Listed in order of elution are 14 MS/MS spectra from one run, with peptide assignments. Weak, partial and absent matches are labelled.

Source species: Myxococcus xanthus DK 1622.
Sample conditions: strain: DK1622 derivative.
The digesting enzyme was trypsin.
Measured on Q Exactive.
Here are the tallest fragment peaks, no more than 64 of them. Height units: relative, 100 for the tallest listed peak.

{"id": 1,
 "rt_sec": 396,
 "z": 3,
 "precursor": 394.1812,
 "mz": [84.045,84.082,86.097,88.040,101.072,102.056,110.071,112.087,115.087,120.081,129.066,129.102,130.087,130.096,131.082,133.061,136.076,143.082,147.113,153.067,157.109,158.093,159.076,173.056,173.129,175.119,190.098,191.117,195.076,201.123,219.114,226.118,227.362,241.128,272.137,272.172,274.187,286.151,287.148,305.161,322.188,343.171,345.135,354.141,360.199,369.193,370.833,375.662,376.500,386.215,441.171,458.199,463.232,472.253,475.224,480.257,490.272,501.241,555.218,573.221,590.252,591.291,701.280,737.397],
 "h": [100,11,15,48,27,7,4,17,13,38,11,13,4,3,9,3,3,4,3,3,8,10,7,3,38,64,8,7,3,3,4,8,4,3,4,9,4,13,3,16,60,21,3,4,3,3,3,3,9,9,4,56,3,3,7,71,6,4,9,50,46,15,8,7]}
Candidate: REGDDQSAFR
Match confidence: high, 99%
Modified residues: none | Error: -4.3 ppm | Cleavages seen: 7 of 9 | Species: Myxococcus xanthus
Identified fragments:
y1: 175.119
y2: 322.188
y4: 480.257
b2: 286.151
b3: 343.171
b4: 458.199
b5: 573.221
b6: 701.280
y1-H2O: 157.109
y1-NH3: 158.093
y2-NH3: 305.161
y4-NH3: 463.232
y5-NH3: 591.291
b4-NH3: 441.171
b5-H2O: 555.218
int SA-CO: 131.082
int SA: 159.076
int GD: 173.056
int AF-CO: 191.117
int AF: 219.114
E-H2O immonium: 84.045
D immonium: 88.040
Q immonium: 101.072
E immonium: 102.056
R-NH3 immonium: 112.087
F immonium: 120.081

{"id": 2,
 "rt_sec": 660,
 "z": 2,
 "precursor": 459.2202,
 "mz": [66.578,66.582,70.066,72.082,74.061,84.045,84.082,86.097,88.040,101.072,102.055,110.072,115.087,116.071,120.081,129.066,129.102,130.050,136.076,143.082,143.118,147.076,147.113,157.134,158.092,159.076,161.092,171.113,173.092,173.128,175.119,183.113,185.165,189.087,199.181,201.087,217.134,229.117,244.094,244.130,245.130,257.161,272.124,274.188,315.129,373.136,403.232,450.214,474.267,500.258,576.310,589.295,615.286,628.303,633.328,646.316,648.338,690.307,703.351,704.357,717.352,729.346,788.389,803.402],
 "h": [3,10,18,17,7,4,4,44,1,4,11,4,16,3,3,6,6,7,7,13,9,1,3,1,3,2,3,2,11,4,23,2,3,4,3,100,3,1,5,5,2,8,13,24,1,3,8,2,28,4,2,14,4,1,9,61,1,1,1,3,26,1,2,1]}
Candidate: EAAAAEEAR
Match confidence: medium, 65%
Runners-up: something else (very low, 35%)
Identified fragments:
y1: 175.119
y6: 646.316
y7: 717.352
y8: 788.389
b2: 201.087
b3: 272.124
y1-NH3: 158.092
y6-H2O: 628.303
a1: 102.055
a2: 173.092
a3: 244.130
prec-H2O^2+: 450.214
int AA-CO: 115.087
int AA: 143.082
E-H2O immonium: 84.045

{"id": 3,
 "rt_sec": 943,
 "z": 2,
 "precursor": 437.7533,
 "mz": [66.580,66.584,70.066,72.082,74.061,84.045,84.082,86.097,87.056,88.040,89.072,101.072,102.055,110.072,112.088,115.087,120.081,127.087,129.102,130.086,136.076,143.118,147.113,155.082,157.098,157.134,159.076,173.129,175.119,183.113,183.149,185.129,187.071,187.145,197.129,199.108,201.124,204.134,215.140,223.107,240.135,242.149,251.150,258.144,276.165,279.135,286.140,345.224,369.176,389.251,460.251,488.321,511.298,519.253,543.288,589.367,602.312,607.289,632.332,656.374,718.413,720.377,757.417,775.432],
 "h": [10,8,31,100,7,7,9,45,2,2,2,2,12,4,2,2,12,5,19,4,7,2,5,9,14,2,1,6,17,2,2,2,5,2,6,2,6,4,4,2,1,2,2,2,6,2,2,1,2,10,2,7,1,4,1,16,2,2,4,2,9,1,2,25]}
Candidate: VGETVLTR
Match confidence: high, 99%
Modified residues: none | Error: +0.1 ppm | Cleavages seen: 7 of 7 | Species: Myxococcus xanthus
Identified fragments:
y1: 175.119
y2: 276.165
y3: 389.251
y4: 488.321
y5: 589.367
y6: 718.413
y7: 775.432
b2: 157.098
b3: 286.140
y7-H2O: 757.417
b4-H2O: 369.176
a2: 129.102
a3: 258.144
int GE-CO: 159.076
int TV-CO: 173.129
int TV-H2O: 183.113
int GE: 187.071
int LT-CO: 187.145
int LT-H2O: 197.129
int TV: 201.124
int LT: 215.140
V immonium: 72.082
T immonium: 74.061
E-H2O immonium: 84.045
L/I immonium: 86.097
E immonium: 102.055
R-NH3 immonium: 112.088

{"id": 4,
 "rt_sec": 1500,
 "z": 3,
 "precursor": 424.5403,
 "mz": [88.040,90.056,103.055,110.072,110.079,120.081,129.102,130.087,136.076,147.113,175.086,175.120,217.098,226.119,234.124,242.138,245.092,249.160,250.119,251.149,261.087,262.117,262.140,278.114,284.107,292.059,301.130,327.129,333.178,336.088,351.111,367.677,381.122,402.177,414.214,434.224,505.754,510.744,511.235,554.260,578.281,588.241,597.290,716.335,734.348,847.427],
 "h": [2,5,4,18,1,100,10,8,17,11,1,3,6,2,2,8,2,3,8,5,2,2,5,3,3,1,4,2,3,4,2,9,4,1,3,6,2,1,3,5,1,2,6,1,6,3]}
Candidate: FNYLHYTADK
Match confidence: high, 99%
Modified residues: none | Error: +0.7 ppm | Cleavages seen: 8 of 9 | Species: Myxococcus xanthus
Identified fragments:
y1: 147.113
y2: 262.140
y3: 333.178
y4: 434.224
y5: 597.290
y6: 734.348
y6^2+: 367.677
y7: 847.427
y8^2+: 505.754
b2: 262.117
y1-H2O: 129.102
y1-NH3: 130.087
y6-H2O: 716.335
y9-NH3^2+: 554.260
b2-NH3: 245.092
a2: 234.124
int NY-CO: 250.119
int LH: 251.149
int NY: 278.114
int HY: 301.130
int HYT: 402.177
int YLH: 414.214
D immonium: 88.040
H immonium: 110.072
F immonium: 120.081
Y immonium: 136.076

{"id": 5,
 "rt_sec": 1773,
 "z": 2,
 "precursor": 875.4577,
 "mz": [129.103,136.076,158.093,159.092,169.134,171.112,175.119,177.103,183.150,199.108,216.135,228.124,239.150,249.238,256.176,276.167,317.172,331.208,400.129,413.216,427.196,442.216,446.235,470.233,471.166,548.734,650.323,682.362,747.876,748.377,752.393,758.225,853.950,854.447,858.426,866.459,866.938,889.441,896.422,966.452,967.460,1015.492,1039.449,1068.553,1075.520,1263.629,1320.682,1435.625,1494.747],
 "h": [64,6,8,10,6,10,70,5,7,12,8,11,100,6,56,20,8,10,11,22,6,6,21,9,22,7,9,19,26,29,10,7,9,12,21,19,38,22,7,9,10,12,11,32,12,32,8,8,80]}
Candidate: VRPAGSNPLGGWAGPGTR
Match confidence: fairly high, 90%
Modified residues: none | Error: -3.5 ppm | Cleavages seen: 6 of 17 | Species: Myxococcus xanthus
Identified fragments:
y1: 175.119
y2: 276.167
y9: 858.426
y11: 1068.553
y16: 1494.747
y16^2+: 747.876
b2: 256.176
b7: 682.362
b14: 1320.682
y1-NH3: 158.093
y4-NH3: 413.216
y5-NH3: 470.233
b2-NH3: 239.150
prec-H2O^2+: 866.459
int LG: 171.112
int PAGSN: 427.196
W immonium: 159.092
y16^2+ iso1: 748.377
Probable second peptide in the scan: TPSSDSTWTLNDDGVR (2+), giving b2 199.108, y3 331.208, y4 446.235, y8 889.441, y9 1075.520

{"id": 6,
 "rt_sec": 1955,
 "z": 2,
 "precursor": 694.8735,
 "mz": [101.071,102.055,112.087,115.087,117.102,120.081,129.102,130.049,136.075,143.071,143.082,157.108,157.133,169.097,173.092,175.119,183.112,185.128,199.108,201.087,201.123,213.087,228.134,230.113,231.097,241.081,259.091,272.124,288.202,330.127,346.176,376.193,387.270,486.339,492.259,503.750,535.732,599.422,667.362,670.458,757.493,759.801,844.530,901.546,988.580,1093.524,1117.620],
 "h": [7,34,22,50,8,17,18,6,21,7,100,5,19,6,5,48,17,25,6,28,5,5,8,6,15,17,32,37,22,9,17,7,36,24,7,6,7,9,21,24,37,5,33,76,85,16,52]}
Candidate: AAEESGSSALVVLR
Match confidence: high, 99%
Modified residues: none | Error: +1.3 ppm | Cleavages seen: 12 of 13 | Species: Myxococcus xanthus
Identified fragments:
y1: 175.119
y2: 288.202
y3: 387.270
y4: 486.339
y5: 599.422
y6: 670.458
y7: 757.493
y8: 844.530
y9: 901.546
y10: 988.580
y11: 1117.620
b2: 143.082
b3: 272.124
y1-H2O: 157.108
a2: 115.087
int AL-CO: 157.133
int AE-CO: 173.092
int AL: 185.128
int AE: 201.087
int EE-CO: 231.097
int EE-H2O: 241.081
int EE: 259.091
int AEE: 330.127
E immonium: 102.055
R-NH3 immonium: 112.087

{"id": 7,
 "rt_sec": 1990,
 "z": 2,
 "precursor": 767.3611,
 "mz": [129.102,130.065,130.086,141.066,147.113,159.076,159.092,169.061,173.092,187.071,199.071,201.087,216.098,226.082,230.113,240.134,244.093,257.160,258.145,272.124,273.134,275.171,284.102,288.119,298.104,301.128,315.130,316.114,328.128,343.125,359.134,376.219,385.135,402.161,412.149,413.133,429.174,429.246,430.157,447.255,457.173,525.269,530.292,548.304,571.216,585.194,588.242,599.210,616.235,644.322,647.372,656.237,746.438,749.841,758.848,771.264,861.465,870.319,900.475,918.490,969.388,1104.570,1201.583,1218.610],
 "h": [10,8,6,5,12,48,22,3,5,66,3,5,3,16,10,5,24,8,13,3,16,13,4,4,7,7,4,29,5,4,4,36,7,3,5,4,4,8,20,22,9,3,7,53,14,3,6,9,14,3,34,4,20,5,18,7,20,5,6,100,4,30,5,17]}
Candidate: DAENWGDVVTATQK
Match confidence: high, 99%
Modified residues: none | Error: -2.0 ppm | Cleavages seen: 12 of 13 | Species: Myxococcus xanthus
Identified fragments:
y1: 147.113
y2: 275.171
y3: 376.219
y4: 447.255
y5: 548.304
y6: 647.372
y7: 746.438
y8: 861.465
y9: 918.490
y10: 1104.570
y11: 1218.610
b2: 187.071
b3: 316.114
b4: 430.157
b5: 616.235
y1-H2O: 129.102
y1-NH3: 130.086
y2-H2O: 257.160
y2-NH3: 258.145
y4-H2O: 429.246
y5-H2O: 530.292
y9-H2O: 900.475
y11-NH3: 1201.583
b2-H2O: 169.061
b3-H2O: 298.104
b4-H2O: 412.149
b4-NH3: 413.133
b5-NH3: 599.210
b6-NH3: 656.237
b7-NH3: 771.264
b8-NH3: 870.319
b9-NH3: 969.388
a2: 159.076
a3: 288.119
a4: 402.161
a5: 588.242
prec-NH3^2+: 758.848
int TA: 173.092
int AE: 201.087
int EN-CO: 216.098
int EN-H2O: 226.082
int TQ: 230.113
int EN: 244.093
int GDV: 272.124
int NW-CO: 273.134
int NW: 301.128
int AEN: 315.130
int WGD: 359.134
W immonium: 159.092

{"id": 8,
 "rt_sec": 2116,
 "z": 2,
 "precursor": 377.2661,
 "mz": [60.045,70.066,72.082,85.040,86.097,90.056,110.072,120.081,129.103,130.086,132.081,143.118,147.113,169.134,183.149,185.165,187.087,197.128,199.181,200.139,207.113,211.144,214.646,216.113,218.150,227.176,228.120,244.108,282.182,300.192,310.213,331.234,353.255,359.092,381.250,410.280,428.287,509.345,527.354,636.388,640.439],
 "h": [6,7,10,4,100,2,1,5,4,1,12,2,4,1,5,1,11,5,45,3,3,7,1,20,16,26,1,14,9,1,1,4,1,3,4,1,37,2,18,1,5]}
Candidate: LLVPLAK
Match confidence: high, 99%
Modified residues: none | Error: +2.2 ppm | Cleavages seen: 6 of 6 | Species: Myxococcus xanthus
Identified fragments:
y1: 147.113
y2: 218.150
y3: 331.234
y4: 428.287
y4^2+: 214.646
y5: 527.354
y6: 640.439
b2: 227.176
y1-H2O: 129.103
y1-NH3: 130.086
y2-H2O: 200.139
a2: 199.181
int VP-CO: 169.134
int PL-CO: 183.149
int VP: 197.128
int PL: 211.144
int PLA: 282.182
int LVP: 310.213
int VPLA: 381.250
P immonium: 70.066
V immonium: 72.082
L/I immonium: 86.097

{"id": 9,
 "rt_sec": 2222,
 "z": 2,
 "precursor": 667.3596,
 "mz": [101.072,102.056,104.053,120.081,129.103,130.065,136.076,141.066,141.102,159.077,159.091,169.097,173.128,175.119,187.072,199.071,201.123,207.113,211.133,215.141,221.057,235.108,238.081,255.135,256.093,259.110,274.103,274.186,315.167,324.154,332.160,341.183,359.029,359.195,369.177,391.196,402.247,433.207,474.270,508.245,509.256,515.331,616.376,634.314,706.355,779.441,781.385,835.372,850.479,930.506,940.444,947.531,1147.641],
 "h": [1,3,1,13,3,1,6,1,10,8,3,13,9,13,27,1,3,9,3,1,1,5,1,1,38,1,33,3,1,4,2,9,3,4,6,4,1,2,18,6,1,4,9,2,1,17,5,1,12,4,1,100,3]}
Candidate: GESLPAYTLQVR
Match confidence: high, 99%
Modified residues: none | Error: +0.7 ppm | Cleavages seen: 10 of 11 | Species: Myxococcus xanthus
Identified fragments:
y1: 175.119
y2: 274.186
y3: 402.247
y4: 515.331
y5: 616.376
y6: 779.441
y7: 850.479
y8: 947.531
y8^2+: 474.270
y10: 1147.641
b2: 187.072
b3: 274.103
y8-NH3: 930.506
b3-H2O: 256.093
b4-H2O: 369.177
a2: 159.077
int PA-CO: 141.102
int PA: 169.097
int SL-CO: 173.128
int SL: 201.123
int AY-CO: 207.113
int TL: 215.141
int AY: 235.108
int PAY: 332.160
int PAYT: 433.207
Q immonium: 101.072
E immonium: 102.056
Y immonium: 136.076

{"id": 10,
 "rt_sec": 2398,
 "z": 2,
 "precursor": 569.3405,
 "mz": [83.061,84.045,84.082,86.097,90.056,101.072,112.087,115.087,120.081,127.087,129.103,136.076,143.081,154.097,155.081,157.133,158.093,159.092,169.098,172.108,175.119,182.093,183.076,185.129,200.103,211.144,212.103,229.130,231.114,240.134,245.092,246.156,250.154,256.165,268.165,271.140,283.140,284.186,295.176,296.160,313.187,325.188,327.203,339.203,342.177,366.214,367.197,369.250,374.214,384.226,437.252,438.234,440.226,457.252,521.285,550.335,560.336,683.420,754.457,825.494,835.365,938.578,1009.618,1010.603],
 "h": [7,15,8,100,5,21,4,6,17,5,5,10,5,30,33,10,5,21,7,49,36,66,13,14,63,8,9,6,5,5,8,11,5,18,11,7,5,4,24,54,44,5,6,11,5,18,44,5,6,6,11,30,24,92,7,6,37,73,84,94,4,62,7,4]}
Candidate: QALAALLPNAR
Match confidence: high, 99%
Modified residues: none | Error: -0.1 ppm | Cleavages seen: 8 of 10 | Species: Myxococcus xanthus
Identified fragments:
y1: 175.119
y2: 246.156
y4: 457.252
y6: 683.420
y7: 754.457
y8: 825.494
y9: 938.578
y10: 1009.618
b2: 200.103
b3: 313.187
b4: 384.226
y1-NH3: 158.093
y2-NH3: 229.130
y4-NH3: 440.226
b2-H2O: 182.093
b2-NH3: 183.076
b3-H2O: 295.176
b3-NH3: 296.160
b4-H2O: 366.214
b4-NH3: 367.197
b5-H2O: 437.252
b5-NH3: 438.234
b6-H2O: 550.335
a1: 101.072
a2: 172.108
prec-H2O^2+: 560.336
int AA-CO: 115.087
int AA: 143.081
int AL-CO: 157.133
int AL: 185.129
int LP: 211.144
int PN: 212.103
int ALA: 256.165
int PNA: 283.140
int LPN: 325.188
int ALAA: 327.203
int LAAL: 369.250
Q-NH3 immonium: 84.045
L/I immonium: 86.097
R-NH3 immonium: 112.087

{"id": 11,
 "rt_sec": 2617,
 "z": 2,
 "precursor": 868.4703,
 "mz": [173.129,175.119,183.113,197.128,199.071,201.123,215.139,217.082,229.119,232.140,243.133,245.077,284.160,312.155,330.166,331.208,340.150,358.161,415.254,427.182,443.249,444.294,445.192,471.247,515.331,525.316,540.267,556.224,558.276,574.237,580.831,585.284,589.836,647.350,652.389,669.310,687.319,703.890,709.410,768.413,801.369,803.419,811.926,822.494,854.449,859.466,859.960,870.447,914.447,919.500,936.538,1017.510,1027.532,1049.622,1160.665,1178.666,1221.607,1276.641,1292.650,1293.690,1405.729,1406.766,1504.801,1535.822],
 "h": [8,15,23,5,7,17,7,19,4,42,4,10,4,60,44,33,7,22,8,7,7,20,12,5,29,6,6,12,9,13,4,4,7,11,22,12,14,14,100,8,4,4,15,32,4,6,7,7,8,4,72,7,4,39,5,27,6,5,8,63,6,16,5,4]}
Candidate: ISEIDELNIGHAIVGR
Match confidence: high, 99%
Modified residues: none | Error: -0.2 ppm | Cleavages seen: 15 of 15 | Species: Myxococcus xanthus
Identified fragments:
y1: 175.119
y2: 232.140
y3: 331.208
y4: 444.294
y5: 515.331
y6: 652.389
y7: 709.410
y8: 822.494
y9: 936.538
y10: 1049.622
y10^2+: 525.316
y11: 1178.666
y11^2+: 589.836
y12: 1293.690
y12^2+: 647.350
y13: 1406.766
y13^2+: 703.890
y14: 1535.822
y14^2+: 768.413
y15^2+: 811.926
b2: 201.123
b3: 330.166
b4: 443.249
b5: 558.276
b6: 687.319
b8: 914.447
b9: 1027.532
b11: 1221.607
b12: 1292.650
b13: 1405.729
b14: 1504.801
y11-H2O^2+: 580.831
y15-NH3^2+: 803.419
b2-H2O: 183.113
b3-H2O: 312.155
b5-H2O: 540.267
b6-H2O: 669.310
a2: 173.129
a4: 415.254
prec-H2O^2+: 859.466
prec-NH3^2+: 859.960
int SE-H2O: 199.071
int EI-CO: 215.139
int SE: 217.082
int ID: 229.119
int EI: 243.133
int DE: 245.077
int EID-H2O: 340.150
int EID: 358.161
int SEID: 445.192
int IDEL: 471.247

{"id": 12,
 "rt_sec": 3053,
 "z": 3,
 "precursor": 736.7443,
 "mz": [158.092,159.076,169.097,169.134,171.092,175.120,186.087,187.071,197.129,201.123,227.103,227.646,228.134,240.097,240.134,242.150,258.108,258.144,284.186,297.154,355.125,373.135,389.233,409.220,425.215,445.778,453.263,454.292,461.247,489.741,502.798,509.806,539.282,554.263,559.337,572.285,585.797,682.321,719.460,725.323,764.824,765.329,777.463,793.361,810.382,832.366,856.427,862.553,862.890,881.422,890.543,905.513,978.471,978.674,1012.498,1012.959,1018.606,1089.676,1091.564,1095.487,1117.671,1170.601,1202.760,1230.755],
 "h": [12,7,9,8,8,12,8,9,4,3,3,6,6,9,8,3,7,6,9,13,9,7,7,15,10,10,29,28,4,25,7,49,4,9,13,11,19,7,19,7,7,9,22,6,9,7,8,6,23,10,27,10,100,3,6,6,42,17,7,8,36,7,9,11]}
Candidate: LPLRPEAIQVIPAQQFMEK
Match confidence: high, 99%
Modified residues: none | Error: -1.2 ppm | Cleavages seen: 9 of 18 | Species: Myxococcus xanthus
Identified fragments:
y4: 554.263
y5: 682.321
y6: 810.382
y7: 881.422
y8: 978.471
y8^2+: 489.741
y9: 1091.564
b7: 777.463
b7^2+: 389.233
b8: 890.543
b8^2+: 445.778
b9: 1018.606
b9^2+: 509.806
b10: 1117.671
b10^2+: 559.337
b11: 1230.755
y2-H2O: 258.144
y6-NH3: 793.361
y15-NH3^2+: 856.427
a8: 862.553
a10: 1089.676
a11: 1202.760
int PA: 169.097
int PE: 227.103
int QV: 228.134
int IQ: 242.150
int PAQ: 297.154
int PAQQ: 425.215
int PEAIQ: 539.282
int PAQQF: 572.285

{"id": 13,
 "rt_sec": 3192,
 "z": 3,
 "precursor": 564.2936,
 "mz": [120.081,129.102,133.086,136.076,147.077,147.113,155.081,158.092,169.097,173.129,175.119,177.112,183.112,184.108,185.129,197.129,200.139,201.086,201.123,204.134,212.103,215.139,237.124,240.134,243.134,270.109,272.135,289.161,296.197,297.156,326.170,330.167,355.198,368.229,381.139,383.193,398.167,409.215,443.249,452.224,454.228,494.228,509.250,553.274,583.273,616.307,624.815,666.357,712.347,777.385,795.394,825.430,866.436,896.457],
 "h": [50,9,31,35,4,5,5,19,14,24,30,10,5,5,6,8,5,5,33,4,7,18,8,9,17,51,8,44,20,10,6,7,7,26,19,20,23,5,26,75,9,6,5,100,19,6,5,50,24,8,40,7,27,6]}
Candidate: LSLEPGDLAELTYGGR
Match confidence: high, 99%
Modified residues: none | Error: +0.9 ppm | Cleavages seen: 10 of 15 | Species: Myxococcus xanthus
Identified fragments:
y1: 175.119
y3: 289.161
y4: 452.224
y5: 553.274
y6: 666.357
y7: 795.394
y8: 866.436
y12^2+: 624.815
b2: 201.123
b4: 443.249
b7: 712.347
b8: 825.430
y1-NH3: 158.092
y3-NH3: 272.135
y7-H2O: 777.385
y12-NH3^2+: 616.307
b2-H2O: 183.112
b3-H2O: 296.197
a2: 173.129
int PG: 155.081
int LA: 185.129
int LT-H2O: 197.129
int AE: 201.086
int LT: 215.139
int LE: 243.134
int PGD: 270.109
int SLE: 330.167
int PGDL: 383.193
int PGDLA: 454.228
int PGDLAE: 583.273
Y immonium: 136.076

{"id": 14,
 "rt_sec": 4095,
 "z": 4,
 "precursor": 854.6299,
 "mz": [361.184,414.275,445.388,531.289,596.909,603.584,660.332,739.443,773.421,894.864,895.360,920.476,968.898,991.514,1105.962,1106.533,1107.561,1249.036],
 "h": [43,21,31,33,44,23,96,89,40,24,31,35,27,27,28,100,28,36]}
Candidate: GHGDSTRPAC[+57.0215]C[+57.0215]YTQQSFAADVDAFLEAVGER
Match confidence: fairly high, 90%
Modified residues: carbamidomethylation on C10 and carbamidomethylation on C11 | Error: -2.6 ppm | Cleavages seen: 8 of 30 | Species: Myxococcus xanthus
Identified fragments:
y3: 361.184
y5: 531.289
y6: 660.332
y7: 773.421
y8: 920.476
y9: 991.514
y10: 1106.533
b20^2+: 1105.962
b16-H2O^2+: 894.864
b16-NH3^2+: 895.360
b17-NH3^2+: 968.898